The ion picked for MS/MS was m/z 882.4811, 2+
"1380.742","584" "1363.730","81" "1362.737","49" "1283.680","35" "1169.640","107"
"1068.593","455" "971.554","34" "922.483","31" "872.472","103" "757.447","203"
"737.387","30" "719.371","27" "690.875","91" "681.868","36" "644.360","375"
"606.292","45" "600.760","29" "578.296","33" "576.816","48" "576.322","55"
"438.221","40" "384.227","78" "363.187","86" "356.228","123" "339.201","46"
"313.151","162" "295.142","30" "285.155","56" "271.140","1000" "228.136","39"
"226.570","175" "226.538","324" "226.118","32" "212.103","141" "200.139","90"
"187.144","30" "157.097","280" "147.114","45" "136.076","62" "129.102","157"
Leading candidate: GVNLPNTPVDLPALSEK (confident)
Formula: C78H130N20O26; Calculated mass: 1762.9465 Da; From protein: Pyruvate kinase (FOMPIDRAFT_87594, S8EID1); Protein positions: 202-218; Precursor neutral mass: 1762.948 Da; Order taken from the database: G1-V2, P12-L14, S15-E16
Fragment assignments: a2 at 129.102, y1 at 147.114, b2 at 157.097, internal NL-CO at 200.139, internal PN at 212.103, internal NL at 228.136, b3 at 271.140, internal PNT-H2O at 295.142, internal PNT at 313.151, a4 at 356.228, y3 at 363.187, b4 at 384.227, y11-H2O++ at 576.322, y11-NH3++ at 576.816, b6-NH3 at 578.296, y6 at 644.360, y13-H2O++ at 681.868, y13++ at 690.875, y7 at 757.447, y8 at 872.472, y9 at 971.554, y10 at 1068.593, y11 at 1169.640, y12 at 1283.680, y13-H2O at 1362.737, y13-NH3 at 1363.730, y13 at 1380.742

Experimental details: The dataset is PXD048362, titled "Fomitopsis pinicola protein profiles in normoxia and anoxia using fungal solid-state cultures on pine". Material from Fomitopsis pinicola was analysed. The protein sample was treated with trypsin for digestion. For these measurements the instrument was Orbitrap Exploris 480.